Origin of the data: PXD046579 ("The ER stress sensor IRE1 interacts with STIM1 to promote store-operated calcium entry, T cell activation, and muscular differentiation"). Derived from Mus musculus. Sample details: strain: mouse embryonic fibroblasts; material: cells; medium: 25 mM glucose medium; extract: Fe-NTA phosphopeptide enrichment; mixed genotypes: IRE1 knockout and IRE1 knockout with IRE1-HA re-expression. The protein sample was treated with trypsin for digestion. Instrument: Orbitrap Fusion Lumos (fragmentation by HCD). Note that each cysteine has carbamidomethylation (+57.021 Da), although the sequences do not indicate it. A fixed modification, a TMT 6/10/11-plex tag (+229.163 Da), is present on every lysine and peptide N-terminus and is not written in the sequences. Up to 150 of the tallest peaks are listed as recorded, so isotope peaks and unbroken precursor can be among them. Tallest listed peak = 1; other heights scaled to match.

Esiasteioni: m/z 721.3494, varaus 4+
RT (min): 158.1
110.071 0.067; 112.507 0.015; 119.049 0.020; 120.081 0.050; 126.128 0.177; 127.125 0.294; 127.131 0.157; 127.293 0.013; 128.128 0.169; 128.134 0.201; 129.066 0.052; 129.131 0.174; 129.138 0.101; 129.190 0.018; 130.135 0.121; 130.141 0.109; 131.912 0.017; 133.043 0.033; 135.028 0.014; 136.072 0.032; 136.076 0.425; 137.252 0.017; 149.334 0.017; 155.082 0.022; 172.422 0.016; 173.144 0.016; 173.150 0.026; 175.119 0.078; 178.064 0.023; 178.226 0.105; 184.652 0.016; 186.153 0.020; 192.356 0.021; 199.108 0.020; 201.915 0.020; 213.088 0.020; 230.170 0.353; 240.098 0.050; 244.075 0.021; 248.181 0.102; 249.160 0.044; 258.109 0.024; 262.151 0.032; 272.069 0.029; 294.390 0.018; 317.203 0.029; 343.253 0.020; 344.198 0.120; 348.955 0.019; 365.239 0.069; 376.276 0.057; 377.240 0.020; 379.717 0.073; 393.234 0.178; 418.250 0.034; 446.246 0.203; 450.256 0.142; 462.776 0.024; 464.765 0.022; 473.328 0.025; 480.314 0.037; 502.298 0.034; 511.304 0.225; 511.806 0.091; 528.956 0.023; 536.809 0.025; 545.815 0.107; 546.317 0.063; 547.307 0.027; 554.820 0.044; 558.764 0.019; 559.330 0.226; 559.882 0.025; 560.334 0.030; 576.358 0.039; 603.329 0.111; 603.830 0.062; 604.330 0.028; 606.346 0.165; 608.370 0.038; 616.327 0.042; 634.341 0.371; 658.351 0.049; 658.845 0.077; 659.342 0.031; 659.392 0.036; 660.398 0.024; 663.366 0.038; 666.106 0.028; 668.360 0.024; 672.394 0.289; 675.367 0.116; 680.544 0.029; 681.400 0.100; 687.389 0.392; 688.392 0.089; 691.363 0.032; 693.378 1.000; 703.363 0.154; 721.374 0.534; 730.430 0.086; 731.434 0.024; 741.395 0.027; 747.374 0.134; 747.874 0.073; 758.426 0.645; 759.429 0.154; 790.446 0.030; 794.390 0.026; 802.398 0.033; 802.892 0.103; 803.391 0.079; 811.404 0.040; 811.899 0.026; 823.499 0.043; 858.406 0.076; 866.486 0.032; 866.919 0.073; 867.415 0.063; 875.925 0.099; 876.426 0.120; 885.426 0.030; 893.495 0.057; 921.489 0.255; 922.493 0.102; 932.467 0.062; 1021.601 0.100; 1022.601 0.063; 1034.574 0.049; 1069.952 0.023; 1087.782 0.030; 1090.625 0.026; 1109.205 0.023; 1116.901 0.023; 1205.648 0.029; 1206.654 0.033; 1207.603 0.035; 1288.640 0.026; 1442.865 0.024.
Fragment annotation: 175.119 is y1 +R; 823.499 is y5; 462.776 is y6++ +T; 1021.601 is y7 +P; 511.304 is y7++; 317.203 is b1 +S; 446.246 is b2 +E; 559.330 is b3 +L; 687.389 is b4 +Q; 758.426 is b5 +A; 921.489 is b6 +Y; 1034.574 is b7 +I; 502.298 is y7-H2O++; 1090.625 is y8-H3PO4; 545.815 is y8-H3PO4++; 1205.648 is y9-H3PO4; 603.329 is y9-H3PO4++; 747.374 is y11-H3PO4++; 811.404 is y12-H3PO4++; 875.925 is y13-H3PO4++; 932.467 is y14-H3PO4++; 741.395 is b5-NH3; 418.250 is a2; 659.392 is a4; 730.430 is a5; 893.495 is a6; 120.081 is imm(F); 133.043 is imm(C(cam)); 136.076 is imm(Y); 230.170 is intact tag; 126.128 is tag reporter; 127.125 is tag reporter; 127.131 is tag reporter; 128.128 is tag reporter; 128.134 is tag reporter; 129.131 is tag reporter; 129.138 is tag reporter; 130.135 is tag reporter; 130.141 is tag reporter; 511.806 is y7++ M+1; 546.317 is y8-H3PO4++ M+1; 560.334 is b3 M+1; 603.830 is y9-H3PO4++ M+1; 604.330 is y9-H3PO4++ M+2; 660.398 is a4 M+1; 688.392 is b4 M+1; 731.434 is a5 M+1; 747.874 is y11-H3PO4++ M+1; 759.429 is b5 M+1; 811.899 is y12-H3PO4++ M+1; 876.426 is y13-H3PO4++ M+1; 922.493 is b6 M+1; 1022.601 is y7 M+1; 1206.654 is y9-H3PO4 M+1
Candidate peptides:
* SELQAYIEQCQDS(+79.97)PTSGKFR (0.99)
Mods: phosphorylation on S13
Monoisotopic mass: 2881.3723 Da
Bonds covered: 11 of 19
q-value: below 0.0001
Taxon: Mus musculus
Neutral mass: 2881.368 Da
Residues the ladder does not order: E8-S13, S16-F19